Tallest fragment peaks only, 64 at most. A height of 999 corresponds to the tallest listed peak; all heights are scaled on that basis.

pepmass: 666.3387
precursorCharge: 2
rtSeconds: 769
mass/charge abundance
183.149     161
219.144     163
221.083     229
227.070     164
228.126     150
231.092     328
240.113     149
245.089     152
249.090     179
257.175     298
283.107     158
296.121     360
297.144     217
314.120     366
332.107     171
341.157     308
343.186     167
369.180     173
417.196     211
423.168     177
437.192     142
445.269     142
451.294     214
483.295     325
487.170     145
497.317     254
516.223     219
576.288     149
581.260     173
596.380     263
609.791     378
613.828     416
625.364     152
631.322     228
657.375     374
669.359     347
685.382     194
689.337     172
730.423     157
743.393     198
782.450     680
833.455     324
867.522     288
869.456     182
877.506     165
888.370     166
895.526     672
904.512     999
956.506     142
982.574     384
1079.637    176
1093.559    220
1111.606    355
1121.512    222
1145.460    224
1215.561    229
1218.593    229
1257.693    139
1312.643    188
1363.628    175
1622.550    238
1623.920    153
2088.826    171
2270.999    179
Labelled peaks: 221.083 is y2; 1121.512 is y11; 1218.593 is y12; 609.791 is y12²⁺; 497.317 is b5; 596.380 is b6; 782.450 is b8; 895.526 is b9; 982.574 is b10; 1111.606 is b11; 613.828 is b12²⁺; 332.107 is y3-H2O; 888.370 is y9-H2O; 877.506 is b9-H2O; 1093.559 is b11-H2O; 183.149 is a2; 483.295 is internal PKSAV
Proposed sequence: IPKSAVGELSEDS (prob. 99%)
PTMs: none
Molecular formula: C56H94N14O23
Calculated mass: 1330.6616 Da
Error: +0.9 ppm
Cleavages seen: 9 of 12
Observed mass: 1330.663 Da

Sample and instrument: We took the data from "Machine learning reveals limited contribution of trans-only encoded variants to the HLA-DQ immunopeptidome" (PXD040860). The origin of the sample is Homo sapiens. Sample conditions: run type: fraction series; strain: IHW09052; material: HLA-homozygous B lymphoblastoid cells; medium: RPMI with 15% fetal bovine serum and sodium pyruvate; extract: HLA-DQ-bound peptides (SPVL3 antibody affinity eluate); fraction: RP-HPLC fraction 18. No enzymatic digestion preceded the measurement of these peptides. Acquisition was done on TripleTOF 5600.